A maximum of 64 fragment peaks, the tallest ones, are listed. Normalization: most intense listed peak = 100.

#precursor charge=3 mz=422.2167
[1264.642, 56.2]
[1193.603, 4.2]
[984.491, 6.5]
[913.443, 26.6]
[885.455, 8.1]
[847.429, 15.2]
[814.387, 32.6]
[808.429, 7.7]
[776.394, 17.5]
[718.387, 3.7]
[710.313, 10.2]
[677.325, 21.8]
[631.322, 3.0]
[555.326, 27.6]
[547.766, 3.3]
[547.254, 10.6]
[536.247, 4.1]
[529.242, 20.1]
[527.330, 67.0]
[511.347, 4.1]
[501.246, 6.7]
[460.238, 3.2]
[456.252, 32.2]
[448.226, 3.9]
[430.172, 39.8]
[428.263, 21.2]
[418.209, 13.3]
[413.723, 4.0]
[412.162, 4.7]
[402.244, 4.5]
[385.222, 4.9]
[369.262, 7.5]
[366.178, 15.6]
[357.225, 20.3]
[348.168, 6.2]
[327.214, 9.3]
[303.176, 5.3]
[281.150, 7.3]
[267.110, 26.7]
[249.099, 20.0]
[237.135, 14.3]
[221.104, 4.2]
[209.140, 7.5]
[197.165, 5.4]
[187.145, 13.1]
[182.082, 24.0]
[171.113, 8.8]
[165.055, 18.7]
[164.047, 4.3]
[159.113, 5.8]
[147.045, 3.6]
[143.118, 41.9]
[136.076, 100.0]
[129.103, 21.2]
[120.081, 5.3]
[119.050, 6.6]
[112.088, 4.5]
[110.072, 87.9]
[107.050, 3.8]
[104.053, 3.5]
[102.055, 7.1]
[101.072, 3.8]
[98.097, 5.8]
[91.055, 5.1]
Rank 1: AVREVYEHVY [high]
Explained intensity: 66%
Bonds covered: 9 of 9
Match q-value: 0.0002
Source protein: Protein lin-7 homolog C (LIN7C, Q9NUP9)
Order taken from the database: none
Labelled peaks: 102.055: immonium E, 110.072: immonium H, 112.088: immonium R-NH3, 136.076: immonium Y, 143.118: a2, 171.113: b2, 182.082: y1, 209.140: int(HV-CO), 237.135: int(HV), 249.099: int(EH-H2O), 267.110: int(EH), 281.150: y2, 327.214: b3, 348.168: int(EHV-H2O), 366.178: int(EHV), 385.222: int(VRE), 412.162: int(YEH-H2O), 418.209: y3, 428.263: a4, 430.172: int(YEH), 456.252: b4, 527.330: a5, 529.242: y4-H2O, 547.254: y4, 547.766: y8++, 555.326: b5, 710.313: y5, 718.387: b6, 847.429: b7, 984.491: b8, 1193.603: y9

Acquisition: Origin (species): Homo sapiens. Experimental condition: extract: MHC class I immunoprecipitated peptides. Note that the peptides were measured with no protease digestion. Instrument = orbitrap.